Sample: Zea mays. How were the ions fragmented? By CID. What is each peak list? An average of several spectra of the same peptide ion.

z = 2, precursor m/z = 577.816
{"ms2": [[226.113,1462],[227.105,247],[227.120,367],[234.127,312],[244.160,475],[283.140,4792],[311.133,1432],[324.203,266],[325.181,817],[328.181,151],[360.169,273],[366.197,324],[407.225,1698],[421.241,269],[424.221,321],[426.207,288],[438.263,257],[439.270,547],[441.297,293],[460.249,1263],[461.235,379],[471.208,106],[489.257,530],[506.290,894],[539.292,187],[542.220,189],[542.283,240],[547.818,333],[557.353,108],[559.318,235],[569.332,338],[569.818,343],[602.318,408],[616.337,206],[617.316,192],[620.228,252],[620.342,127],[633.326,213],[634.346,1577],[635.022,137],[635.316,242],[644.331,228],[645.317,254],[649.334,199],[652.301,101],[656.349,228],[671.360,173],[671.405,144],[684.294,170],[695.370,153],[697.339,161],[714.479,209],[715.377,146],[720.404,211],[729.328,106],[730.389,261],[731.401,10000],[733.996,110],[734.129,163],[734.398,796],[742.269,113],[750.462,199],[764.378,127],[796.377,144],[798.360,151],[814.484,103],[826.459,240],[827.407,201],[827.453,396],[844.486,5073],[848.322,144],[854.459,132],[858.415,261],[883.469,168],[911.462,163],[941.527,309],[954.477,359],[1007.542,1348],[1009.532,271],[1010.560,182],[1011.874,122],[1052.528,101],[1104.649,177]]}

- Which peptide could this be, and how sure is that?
  FYLPQVYPK
Est. probability: 0.99

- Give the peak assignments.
  731.40 is y6, 844.49 is y7, 283.14 is a2, 407.23 is y3, 634.35 is y5, 226.11 is int PQ, 311.13 is b2, 1007.54 is y8, 506.29 is y4, 325.18 is int PQV, 489.26 is y4-NH3, 244.16 is y2, 827.45 is y7-NH3, 227.12 is int PQ isotope, 366.20 is y6++, 424.22 is b3, 730.39 is b6-H2O, 438.26 is int LPQV, 649.33 is b5, 617.32 is y5-NH3, 883.47 is a7, 911.46 is b7

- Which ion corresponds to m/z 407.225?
  The m/z 407.225 peak is y3, meaning the last 3 residues (YPK), charge 1+.

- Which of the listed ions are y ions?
  y2, y3, y4, y5, y6, y7 and y8.

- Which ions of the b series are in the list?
  b2, b3, b5 and b7.